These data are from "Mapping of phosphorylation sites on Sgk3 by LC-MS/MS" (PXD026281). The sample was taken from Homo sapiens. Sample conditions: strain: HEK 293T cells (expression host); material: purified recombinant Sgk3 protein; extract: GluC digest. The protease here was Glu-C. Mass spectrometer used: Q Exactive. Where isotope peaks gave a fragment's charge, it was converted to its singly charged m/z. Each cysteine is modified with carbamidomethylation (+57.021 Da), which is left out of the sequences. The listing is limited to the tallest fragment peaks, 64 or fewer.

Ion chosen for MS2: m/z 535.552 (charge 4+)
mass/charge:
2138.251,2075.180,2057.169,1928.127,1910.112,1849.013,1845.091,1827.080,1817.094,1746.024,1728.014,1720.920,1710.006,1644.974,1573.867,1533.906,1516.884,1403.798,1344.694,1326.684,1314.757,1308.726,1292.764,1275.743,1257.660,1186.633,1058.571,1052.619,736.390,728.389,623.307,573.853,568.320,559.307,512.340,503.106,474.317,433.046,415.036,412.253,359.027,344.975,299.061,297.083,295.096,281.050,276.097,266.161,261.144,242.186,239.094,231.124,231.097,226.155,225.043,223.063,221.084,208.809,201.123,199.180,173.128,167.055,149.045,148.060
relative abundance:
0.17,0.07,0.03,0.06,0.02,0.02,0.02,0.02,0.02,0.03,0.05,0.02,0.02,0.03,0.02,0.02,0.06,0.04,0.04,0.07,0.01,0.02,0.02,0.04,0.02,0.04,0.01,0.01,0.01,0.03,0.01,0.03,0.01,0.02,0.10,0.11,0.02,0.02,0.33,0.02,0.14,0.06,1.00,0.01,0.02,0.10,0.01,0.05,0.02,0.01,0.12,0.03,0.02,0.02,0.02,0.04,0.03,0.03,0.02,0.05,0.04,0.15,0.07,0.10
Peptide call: LLKHKPKATEEQLKTVM(ox)E
Estimated confidence: 0.90
Alternative assignments: none found
PTMs: oxidation on M17 | Chemical formula: C94H163N25O29S | Share of listed intensity explained: 18% | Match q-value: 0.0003 | Taxon: Bos taurus | Neutral mass: 2138.179 Da | Residues whose order the peaks leave open: L1-E10
Ions assigned: 148.060 = y1 | 199.180 = a2 | 231.097 = y2-64 | 295.096 = y2 | 474.317 = b4-18 | 559.307 = y5-64 | 573.853 = b10^2 | 623.307 = y5 | 736.390 = y6 | 1275.743 = b11 | 1403.798 = b12 | 1516.884 = b13 | 1644.974 = b14 | 1720.920 = y15-64 | 1728.014 = b15-18 | 1746.024 = b15 | 1817.094 = a16 | 1827.080 = b16-18 | 1845.091 = b16 | 1849.013 = y16-64 | 1928.127 = b17-64